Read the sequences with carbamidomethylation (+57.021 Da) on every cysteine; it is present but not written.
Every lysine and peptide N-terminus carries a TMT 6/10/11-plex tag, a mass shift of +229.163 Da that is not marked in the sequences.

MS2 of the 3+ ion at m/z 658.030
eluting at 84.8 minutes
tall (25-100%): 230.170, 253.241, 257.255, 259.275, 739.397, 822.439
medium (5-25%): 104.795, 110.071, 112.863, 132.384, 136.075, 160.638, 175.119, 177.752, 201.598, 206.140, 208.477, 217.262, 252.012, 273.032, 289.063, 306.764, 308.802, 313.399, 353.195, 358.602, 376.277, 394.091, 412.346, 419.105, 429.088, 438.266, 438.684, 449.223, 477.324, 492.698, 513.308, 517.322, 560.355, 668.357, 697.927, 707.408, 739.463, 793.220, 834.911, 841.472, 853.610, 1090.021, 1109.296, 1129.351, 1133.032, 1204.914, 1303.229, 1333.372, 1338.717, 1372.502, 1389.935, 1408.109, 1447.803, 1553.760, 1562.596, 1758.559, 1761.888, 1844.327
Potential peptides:
1. AHTEAIANLDETTK [secure]
Molecular formula: C79[13C]8H144N20[15N]2O29 | Bonds covered: 7 of 13 | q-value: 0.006
Labelled peaks: 230.170 (tag ion), 739.397 (b5), 822.439 (y5), 376.277 (y1), 668.357 (b4), 707.408 (y4), 110.071 (Imm-H), 438.266 (b2), 560.355 (y3-18), 477.324 (y2)

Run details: Organism of origin: Mytilus galloprovincialis. The sample: run type: fraction series; material: gills; mixed conditions: control, solvent control (acetone) and TDCPP 10 µg/L at 7 and 28 days; extract: high pH reversed-phase peptide fraction; fraction: fraction 3. Proteolytic enzyme: trypsin. Data acquired on LTQ Orbitrap Elite.